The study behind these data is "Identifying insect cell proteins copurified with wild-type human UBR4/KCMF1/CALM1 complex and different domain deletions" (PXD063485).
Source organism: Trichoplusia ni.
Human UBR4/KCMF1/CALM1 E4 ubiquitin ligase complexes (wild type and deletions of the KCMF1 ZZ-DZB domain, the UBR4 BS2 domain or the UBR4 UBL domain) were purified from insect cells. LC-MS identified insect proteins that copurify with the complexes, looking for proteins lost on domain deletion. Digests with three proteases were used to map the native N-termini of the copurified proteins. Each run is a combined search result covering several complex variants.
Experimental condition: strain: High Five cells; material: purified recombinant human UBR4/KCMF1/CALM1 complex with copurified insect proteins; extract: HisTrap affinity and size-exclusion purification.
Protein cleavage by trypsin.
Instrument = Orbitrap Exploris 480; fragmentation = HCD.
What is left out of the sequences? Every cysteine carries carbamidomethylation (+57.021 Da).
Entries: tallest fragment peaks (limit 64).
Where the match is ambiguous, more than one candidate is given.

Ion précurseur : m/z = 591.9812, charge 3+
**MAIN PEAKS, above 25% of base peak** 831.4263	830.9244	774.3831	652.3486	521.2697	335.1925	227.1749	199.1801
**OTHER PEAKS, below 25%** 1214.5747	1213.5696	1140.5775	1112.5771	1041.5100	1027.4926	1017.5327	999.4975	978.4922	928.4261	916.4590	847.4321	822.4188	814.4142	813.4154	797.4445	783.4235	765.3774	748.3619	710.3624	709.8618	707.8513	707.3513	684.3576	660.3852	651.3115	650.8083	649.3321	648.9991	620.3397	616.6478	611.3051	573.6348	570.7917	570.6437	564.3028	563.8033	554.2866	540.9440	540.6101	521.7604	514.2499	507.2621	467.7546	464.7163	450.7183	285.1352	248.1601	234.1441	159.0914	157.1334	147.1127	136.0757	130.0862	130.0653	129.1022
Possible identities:
#1 LLEDARVYGHVWSTK (99%)
Mods: none
Formula: C81H124N22O23
Monoisotopic mass: 1772.9210 Da
Matched intensity: 67%
Cleavages seen: 12 of 14
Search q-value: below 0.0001
Source protein: CCR4-NOT transcription complex subunit 1 (LOC113504324, A0A7E5WNX7)
Position in protein: 1705-1719
Observed mass: 1772.922 Da
Matched peaks:
* 129.1022 = y1-18
* 130.0862 = y1-17
* 136.0757 = immonium Y
* 147.1127 = y1
* 199.1801 = a2
* 227.1749 = b2
* 248.1601 = y2
* 335.1925 = y3
* 521.2697 = y4
* 554.2866 = y14^3+
* 620.3397 = y5
* 652.3486 = y11^2+
* 709.8618 = y12^2+
* 710.3624 = y12^2+ iso1
* 765.3774 = y13-18^2+
* 774.3831 = y13^2+
* 797.4445 = b7
* 814.4142 = y7
* 822.4188 = y14-17^2+
* 830.9244 = y14^2+
* 831.4263 = y14^2+ iso1
* 1017.5327 = b9